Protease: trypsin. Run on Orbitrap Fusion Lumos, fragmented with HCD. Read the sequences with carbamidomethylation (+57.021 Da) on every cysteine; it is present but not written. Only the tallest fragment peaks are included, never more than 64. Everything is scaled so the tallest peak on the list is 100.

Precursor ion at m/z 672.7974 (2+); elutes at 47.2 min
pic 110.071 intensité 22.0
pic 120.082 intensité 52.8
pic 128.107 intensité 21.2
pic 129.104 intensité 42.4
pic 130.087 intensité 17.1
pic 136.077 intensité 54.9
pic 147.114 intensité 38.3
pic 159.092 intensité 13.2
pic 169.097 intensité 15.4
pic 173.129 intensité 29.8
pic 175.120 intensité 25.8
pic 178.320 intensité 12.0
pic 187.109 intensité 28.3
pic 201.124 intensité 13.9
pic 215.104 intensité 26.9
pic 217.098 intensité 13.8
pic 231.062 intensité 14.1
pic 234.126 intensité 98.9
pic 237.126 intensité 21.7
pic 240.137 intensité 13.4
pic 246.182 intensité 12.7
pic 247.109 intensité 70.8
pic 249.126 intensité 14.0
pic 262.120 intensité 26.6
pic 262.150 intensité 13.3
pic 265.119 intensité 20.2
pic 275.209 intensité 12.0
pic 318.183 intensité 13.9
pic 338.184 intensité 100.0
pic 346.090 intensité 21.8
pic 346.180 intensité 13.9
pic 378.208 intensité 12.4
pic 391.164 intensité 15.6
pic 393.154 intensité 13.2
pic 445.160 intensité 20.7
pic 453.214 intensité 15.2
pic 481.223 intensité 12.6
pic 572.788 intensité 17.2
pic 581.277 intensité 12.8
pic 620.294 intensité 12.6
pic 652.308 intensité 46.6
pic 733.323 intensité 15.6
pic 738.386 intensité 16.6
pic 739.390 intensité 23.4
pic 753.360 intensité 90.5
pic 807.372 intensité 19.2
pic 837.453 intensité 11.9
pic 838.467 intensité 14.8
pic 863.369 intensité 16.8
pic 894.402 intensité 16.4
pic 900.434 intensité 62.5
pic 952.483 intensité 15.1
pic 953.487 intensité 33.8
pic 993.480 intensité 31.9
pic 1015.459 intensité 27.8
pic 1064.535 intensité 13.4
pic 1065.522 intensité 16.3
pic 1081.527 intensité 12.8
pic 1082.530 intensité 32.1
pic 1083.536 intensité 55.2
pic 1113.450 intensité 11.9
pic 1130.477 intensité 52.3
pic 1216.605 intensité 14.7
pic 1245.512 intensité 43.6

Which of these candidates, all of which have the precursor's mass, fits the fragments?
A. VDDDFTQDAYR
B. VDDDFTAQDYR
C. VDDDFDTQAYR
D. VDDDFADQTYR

The answer is VDDDFTAQDYR, option B. Count the b and y ions that match: 10 for A, 12 for B, 9 for C and 9 for D.

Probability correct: 99%
Explained peaks: y(2) 338.184 | y(6) 753.360 | y(7) 900.434 | imm(Y) 136.077 | imm(F) 120.082 | y(9) 1130.477 | y(5) 652.308 | y(10) 1245.512 | a(2) 187.109 | y(8) 1015.459 | b(2) 215.104 | y(1) 175.120 | int DDD 346.090 | b(4) 445.160 | y(3) 453.214 | y(4) 581.277 | y(9)-NH3 1113.450